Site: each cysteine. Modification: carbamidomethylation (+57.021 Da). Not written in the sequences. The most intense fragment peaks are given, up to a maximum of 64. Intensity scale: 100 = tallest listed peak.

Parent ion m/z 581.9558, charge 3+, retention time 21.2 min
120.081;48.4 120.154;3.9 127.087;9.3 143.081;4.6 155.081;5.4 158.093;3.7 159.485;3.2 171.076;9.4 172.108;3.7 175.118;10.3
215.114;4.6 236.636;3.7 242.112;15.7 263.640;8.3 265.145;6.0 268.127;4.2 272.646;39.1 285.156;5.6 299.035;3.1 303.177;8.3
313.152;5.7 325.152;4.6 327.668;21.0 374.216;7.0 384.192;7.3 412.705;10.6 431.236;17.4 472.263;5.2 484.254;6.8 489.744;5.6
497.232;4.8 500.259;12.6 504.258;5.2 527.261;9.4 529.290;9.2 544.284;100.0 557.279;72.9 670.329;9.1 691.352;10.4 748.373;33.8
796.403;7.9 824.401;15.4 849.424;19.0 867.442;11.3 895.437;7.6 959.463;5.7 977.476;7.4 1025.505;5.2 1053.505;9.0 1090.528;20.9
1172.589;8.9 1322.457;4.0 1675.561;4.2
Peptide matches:
- GSRGAAGPP[+15.9949]GATGFP[+15.9949]GAAGR (good)
Formula: C72H114N26O25
Calculated mass: 1742.8448 Da
Error: +0.4 ppm
Bonds covered: 14 of 19
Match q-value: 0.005
Protein match: Collagen alpha-1(I) chain (Col1a1, P02454)
Order not fixed by the main ion series: G1-A5, A18-G19
Fragment assignments:
immonium F: 120.081
GP-CO internal: 127.087
AA internal: 143.081
GP internal: 155.081
y1-NH3: 158.093
P[+15.9949]G internal: 171.076
y1: 175.118
b5^2+: 215.114
P[+15.9949]GA internal: 242.112
GPP[+15.9949] internal: 268.127
y6^2+: 272.646
y3: 303.177
P[+15.9949]GAA internal: 313.152
GPP[+15.9949]G internal: 325.152
b8^2+: 327.668
y4: 374.216
b9^2+: 384.192
b10^2+: 412.705
y5: 431.236
a6: 472.263
b12-H2O^2+: 489.744
PP[+15.9949]GATG internal: 497.232
b6: 500.259
b13^2+: 527.261
y6: 544.284
b7: 557.279
y7: 691.352
y8: 748.373
a10: 796.403
b10: 824.401
y9: 849.424
a11: 867.442
b11: 895.437
y11-H2O: 959.463
y11: 977.476
b13: 1053.505
y12: 1090.528

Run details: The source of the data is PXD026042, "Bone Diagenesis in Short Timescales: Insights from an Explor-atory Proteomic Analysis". The biological material was derived from Rattus rattus. Bone decalcified in 10% formic acid; the insoluble pellet was extracted with guanidine hydrochloride, buffer-exchanged, reduced, alkylated, trypsin-digested and C18-desalted; nanoLC-MS/MS on a Q Exactive Plus with a top-10 DDA method. Protein cleavage by trypsin.